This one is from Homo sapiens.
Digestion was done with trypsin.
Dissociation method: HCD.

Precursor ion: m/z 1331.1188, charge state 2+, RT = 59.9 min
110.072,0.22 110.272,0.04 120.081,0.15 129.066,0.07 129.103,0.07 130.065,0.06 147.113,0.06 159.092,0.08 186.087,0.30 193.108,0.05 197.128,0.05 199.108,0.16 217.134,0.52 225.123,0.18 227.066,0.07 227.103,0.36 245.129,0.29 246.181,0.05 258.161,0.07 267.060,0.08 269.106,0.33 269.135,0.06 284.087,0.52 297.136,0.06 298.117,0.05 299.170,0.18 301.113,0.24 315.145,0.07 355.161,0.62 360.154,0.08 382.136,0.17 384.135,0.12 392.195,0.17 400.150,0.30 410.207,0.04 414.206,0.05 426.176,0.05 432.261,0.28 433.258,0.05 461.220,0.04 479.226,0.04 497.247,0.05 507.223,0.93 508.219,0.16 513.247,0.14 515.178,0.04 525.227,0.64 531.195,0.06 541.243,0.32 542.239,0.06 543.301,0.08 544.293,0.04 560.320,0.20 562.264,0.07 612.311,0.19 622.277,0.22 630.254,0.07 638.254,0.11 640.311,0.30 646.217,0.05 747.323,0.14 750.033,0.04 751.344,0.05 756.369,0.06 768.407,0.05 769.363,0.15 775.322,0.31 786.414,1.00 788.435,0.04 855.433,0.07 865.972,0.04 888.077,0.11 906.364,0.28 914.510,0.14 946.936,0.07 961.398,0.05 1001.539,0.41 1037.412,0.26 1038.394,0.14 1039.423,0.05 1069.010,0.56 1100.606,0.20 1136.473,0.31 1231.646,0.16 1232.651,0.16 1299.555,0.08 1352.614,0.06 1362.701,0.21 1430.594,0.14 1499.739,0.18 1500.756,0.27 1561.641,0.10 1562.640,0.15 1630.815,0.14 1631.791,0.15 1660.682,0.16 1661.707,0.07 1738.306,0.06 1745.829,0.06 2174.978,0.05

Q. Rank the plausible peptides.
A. [Gln->pyro-Glu]-QLGQDPFFDMHMMVSKPEQWVK [confident]

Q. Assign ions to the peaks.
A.
m/z 110.072: imm(H)
m/z 120.081: imm(F)
m/z 129.103: y1-H2O
m/z 147.113: y1
m/z 159.092: imm(W)
m/z 186.087: internal GQ
m/z 197.128: a2
m/z 199.108: internal PE-CO
m/z 217.134: internal PF-CO
m/z 225.123: b2
m/z 227.103: internal PE
m/z 245.129: internal PF
m/z 246.181: y2
m/z 269.106: internal MH
m/z 299.170: internal LGQ
m/z 301.113: internal GQD
m/z 315.145: internal QW
m/z 355.161: internal PEQ
m/z 360.154: internal DPF
m/z 384.135: internal DMH
m/z 392.195: b4-H2O
m/z 400.150: internal MHM
m/z 410.207: b4
m/z 432.261: y3
m/z 507.223: b5-H2O
m/z 515.178: internal DMHM
m/z 525.227: b5
m/z 541.243: internal PEQW
m/z 543.301: y4-NH3
m/z 560.320: y4
m/z 622.277: b6
m/z 640.311: internal PEQWV
m/z 751.344: b7-H2O
m/z 768.407: y6-H2O
m/z 769.363: b7
m/z 775.322: internal PFFDMH
m/z 786.414: y6
m/z 914.510: y7
m/z 946.936: y15 2+
m/z 1001.539: y8
m/z 1069.010: y17 2+
m/z 1100.606: y9
m/z 1231.646: y10
m/z 1232.651: y10 M+1
m/z 1299.555: b11
m/z 1362.701: y11
m/z 1430.594: b12
m/z 1499.739: y12
m/z 1561.641: b13
m/z 1562.640: b13 M+1
m/z 1630.815: y13
m/z 1660.682: b14
m/z 1745.829: y14

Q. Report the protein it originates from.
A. Ribulose-phosphate 3-epimerase (RPE, Q96AT9), residues 60 to 81 (other genes whose proteins hold it: 1).